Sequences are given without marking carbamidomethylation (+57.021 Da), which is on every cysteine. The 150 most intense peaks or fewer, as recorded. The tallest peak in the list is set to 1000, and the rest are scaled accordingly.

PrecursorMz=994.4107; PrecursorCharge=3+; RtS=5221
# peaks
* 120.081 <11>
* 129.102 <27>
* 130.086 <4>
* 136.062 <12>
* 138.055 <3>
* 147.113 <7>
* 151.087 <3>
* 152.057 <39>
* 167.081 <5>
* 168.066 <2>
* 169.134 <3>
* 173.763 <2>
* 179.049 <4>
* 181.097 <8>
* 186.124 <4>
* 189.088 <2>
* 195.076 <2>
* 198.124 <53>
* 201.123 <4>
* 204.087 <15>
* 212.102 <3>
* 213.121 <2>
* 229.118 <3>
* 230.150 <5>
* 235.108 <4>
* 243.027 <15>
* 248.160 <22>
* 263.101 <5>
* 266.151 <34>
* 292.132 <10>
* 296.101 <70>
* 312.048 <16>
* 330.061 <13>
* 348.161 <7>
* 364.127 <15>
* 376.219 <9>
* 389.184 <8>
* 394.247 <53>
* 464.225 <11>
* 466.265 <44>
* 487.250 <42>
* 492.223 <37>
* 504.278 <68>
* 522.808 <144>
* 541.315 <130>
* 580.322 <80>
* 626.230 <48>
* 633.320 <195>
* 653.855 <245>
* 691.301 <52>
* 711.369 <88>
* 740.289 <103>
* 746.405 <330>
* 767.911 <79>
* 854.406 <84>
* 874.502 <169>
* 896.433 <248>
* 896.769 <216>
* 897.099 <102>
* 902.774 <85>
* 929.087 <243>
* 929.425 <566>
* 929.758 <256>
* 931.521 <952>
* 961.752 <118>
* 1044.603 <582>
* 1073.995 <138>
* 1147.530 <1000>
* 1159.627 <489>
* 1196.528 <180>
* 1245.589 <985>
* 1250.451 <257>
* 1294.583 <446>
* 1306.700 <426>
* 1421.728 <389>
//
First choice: KS(ph)PVFS(ph)DEDS(ph)DLDFDIGKLEQQTK (near certain)
Modifications: phosphorylation on S2, phosphorylation on S6 and phosphorylation on S10 | Calculated mass: 2980.2069 Da | Matched intensity: 53% | Source protein: U3 small nucleolar ribonucleoprotein protein MPP10 (Mphosph10, Q810V0) | Position in protein: 163-186
What each peak is: imm(F) (120.081), y1-H2O (129.102), y1-NH3 (130.086), y1 (147.113), internal GK (186.124), b2-H3PO4 (198.124), internal DL-CO (201.123), internal DL (229.118), y2-H2O (230.150), internal DF-CO (235.108), y2 (248.160), internal DF (263.101), b2 (296.101), internal S(ph)PV (364.127), y3 (376.219), b4-H3PO4 (394.247), a4 (464.225), y8^2+ (466.265), y4-NH3 (487.250), b4 (492.223), y4 (504.278), y9^2+ (522.808), b5-H3PO4 (541.315), y10^2+ (580.322), y5 (633.320), y11^2+ (653.855), y12^2+ (711.369), y6 (746.405), y13^2+ (767.911), y7 (874.502), y8 (931.521), precursor-H3PO4^3+ (961.752), y9 (1044.603), y10 (1159.627), y22-H3PO4^2+ (1294.583), y11 (1306.700), y12 (1421.728)

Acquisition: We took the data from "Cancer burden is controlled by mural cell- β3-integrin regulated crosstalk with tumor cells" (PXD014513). Sample origin: Mus musculus. The study asks how beta3-integrin on mural cells (pericytes) controls paracrine crosstalk with tumor cells. Phosphoproteomes were compared between wild-type and beta3-integrin-null pericytes, and between B16F0 melanoma cells treated for 24 hours with conditioned medium from wild-type or beta3-integrin-null pericytes. Sample conditions: extract: TiO2 phosphopeptide enrichment. The peptides come from proteins digested with trypsin. Measurements were performed with Q Exactive Plus as the instrument.